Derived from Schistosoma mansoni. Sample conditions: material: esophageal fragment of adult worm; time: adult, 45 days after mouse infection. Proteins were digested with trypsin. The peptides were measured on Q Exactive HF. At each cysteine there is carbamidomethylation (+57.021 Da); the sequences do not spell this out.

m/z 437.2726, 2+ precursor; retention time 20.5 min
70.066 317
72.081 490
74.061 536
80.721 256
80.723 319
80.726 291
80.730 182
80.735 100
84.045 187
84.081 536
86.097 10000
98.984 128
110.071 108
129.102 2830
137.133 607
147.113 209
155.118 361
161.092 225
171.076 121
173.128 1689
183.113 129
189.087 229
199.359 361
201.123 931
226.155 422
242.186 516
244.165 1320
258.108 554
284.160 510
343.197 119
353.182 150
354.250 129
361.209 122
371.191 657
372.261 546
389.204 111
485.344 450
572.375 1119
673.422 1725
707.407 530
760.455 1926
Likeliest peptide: ISTSIKPK
Probability correct: 99%
Lower-ranked matches: none
Modifications: none | Theoretical neutral mass: 872.5331 Da | Backbone bonds with an ion: 7 of 7 | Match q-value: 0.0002
Identified fragments: P immonium at 70.066, T immonium at 74.061, K-NH3 immonium at 84.081, L/I immonium at 86.097, y(1)-H2O at 129.102, y(1) at 147.113, ST-CO internal at 161.092, ST-H2O internal at 171.076, a(2) at 173.128, b(2)-H2O at 183.113, ST internal at 189.087, b(2) at 201.123, y(2)-H2O at 226.155, IK internal at 242.186, y(2) at 244.165, b(3)-H2O at 284.160, y(3)-H2O at 354.250, a(4) at 361.209, b(4)-H2O at 371.191, y(3) at 372.261, b(4) at 389.204, y(4) at 485.344, y(5) at 572.375, y(6) at 673.422, y(7) at 760.455